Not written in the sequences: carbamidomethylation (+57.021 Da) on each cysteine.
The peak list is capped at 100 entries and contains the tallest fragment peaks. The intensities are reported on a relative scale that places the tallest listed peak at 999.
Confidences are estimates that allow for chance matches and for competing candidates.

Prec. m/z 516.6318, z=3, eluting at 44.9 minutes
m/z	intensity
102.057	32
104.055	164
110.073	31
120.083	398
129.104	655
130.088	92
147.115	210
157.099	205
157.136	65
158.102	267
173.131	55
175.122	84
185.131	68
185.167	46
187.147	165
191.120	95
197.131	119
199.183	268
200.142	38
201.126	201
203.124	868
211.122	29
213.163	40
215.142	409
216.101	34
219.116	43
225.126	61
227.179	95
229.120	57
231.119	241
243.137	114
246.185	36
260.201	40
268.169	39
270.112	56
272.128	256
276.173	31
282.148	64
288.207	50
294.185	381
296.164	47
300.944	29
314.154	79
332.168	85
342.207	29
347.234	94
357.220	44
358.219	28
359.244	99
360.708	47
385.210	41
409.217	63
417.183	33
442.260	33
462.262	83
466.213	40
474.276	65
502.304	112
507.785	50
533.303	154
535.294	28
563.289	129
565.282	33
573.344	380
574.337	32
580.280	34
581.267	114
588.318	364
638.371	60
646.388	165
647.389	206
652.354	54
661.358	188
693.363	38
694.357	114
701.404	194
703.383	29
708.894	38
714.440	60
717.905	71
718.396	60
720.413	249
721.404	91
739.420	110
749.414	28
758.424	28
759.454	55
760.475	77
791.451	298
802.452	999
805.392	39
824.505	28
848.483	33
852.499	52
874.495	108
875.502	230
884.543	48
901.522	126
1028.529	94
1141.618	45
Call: IIARPYLGTPGN(+0.98)FK, probability 85%; else none of these, probability 15%
Modified residues: deamidation on N12 | Elemental formula: C73H114N18O19 | Calculated mass: 1546.8508 Da | Intensity explained: 23% | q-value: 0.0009 | Observed mass: 1546.874 Da | Stretches of unproven order: A3-Y6, L7-G8, P10-G11
Annotated peaks: y1-H2O 129.104; imm. F 120.083; y2 294.185; a2 199.183; y1 147.115; y12++ 661.358; y5 563.289; b2 227.179; y1-NH3 130.088; y13++ 717.905; y5++ 282.148; y3 409.217; b6 714.440; y12-H2O++ 652.354; b8 884.543; y13-H2O++ 708.894; y2-H2O 276.173

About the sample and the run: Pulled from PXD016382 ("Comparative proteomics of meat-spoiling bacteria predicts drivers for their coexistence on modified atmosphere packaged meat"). Experimental condition: material: bacterial cells; medium: meat simulation medium; time: exponential growth phase. The peptides result from digestion with trypsin. Acquired on Q Exactive HF-X with HCD.